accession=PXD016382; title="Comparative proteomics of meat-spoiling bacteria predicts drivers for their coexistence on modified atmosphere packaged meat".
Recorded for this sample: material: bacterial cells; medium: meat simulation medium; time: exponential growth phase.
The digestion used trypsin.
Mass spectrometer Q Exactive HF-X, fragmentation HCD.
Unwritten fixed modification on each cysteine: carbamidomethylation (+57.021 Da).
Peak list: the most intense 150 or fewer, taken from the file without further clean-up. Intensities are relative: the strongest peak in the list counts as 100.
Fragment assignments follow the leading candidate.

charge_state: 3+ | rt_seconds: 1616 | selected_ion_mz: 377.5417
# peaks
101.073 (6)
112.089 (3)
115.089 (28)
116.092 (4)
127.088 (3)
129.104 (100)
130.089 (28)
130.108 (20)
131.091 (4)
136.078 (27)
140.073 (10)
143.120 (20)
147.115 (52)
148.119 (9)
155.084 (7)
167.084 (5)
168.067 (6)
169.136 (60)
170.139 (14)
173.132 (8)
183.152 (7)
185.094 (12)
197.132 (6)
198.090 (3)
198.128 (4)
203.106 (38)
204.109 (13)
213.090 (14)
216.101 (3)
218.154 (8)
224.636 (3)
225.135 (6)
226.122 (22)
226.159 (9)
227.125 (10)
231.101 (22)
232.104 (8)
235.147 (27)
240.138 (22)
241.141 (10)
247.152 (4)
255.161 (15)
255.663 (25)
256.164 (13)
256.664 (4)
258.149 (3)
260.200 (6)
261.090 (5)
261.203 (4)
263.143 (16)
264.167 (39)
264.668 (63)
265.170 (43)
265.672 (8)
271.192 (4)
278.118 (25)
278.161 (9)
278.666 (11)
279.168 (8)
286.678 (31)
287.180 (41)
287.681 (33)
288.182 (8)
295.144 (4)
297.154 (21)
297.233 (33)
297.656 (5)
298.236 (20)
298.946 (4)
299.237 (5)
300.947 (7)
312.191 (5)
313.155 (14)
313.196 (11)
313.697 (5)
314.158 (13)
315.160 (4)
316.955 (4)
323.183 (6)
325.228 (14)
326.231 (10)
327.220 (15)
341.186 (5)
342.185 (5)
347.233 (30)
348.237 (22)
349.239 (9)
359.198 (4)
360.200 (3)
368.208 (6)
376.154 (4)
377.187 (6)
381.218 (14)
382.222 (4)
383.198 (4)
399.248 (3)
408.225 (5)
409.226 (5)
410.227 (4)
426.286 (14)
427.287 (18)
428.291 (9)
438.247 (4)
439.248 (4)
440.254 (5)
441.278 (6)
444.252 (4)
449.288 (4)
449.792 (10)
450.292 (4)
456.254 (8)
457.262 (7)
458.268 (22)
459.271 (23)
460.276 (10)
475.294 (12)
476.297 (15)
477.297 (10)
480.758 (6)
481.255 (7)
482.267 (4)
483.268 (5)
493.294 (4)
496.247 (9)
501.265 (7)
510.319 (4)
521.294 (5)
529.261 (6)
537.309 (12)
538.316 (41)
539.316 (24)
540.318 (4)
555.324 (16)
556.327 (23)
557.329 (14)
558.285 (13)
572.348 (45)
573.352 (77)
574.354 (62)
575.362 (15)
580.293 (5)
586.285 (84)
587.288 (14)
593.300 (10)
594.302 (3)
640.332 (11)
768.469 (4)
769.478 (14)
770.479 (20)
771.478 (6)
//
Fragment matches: y1 +K at 147.115, y2 +A at 218.154, y3 +Y at 381.218, y4 +D at 496.247, y5 +P at 593.300, y5^2 at 297.154, y8^2 +RPN at 480.758, b3 +GIR at 327.220, b5 +PN at 538.316, y1-H2O at 129.104, y1-NH3 at 130.089, b5-NH3 at 521.294, a2 at 143.120, a5 at 510.319, imm. R-NH3 at 112.089, imm. Y at 136.078, y1-H2O+i at 130.108, y1-NH3+i at 131.091, y1+i at 148.119, y5^2+i at 297.656, y3+i at 382.222, b5+i at 539.316, b5+2i at 540.318, y5+i at 594.302
Leading candidate: GIRPNPDYAK 90%
Formula: C50H79N15O15 | Mass error: +13.5 ppm | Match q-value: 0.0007 | Observed mass: 1129.603 Da
Probably mixed in: TEKPVPQSLK/3 at m/z 376.23, with b2 at 231.101, y2 at 260.200, y3 at 347.233, b3 at 359.198, b4 at 456.254, y4 at 475.294, b5 at 555.324, y5 at 572.348, y7 at 768.469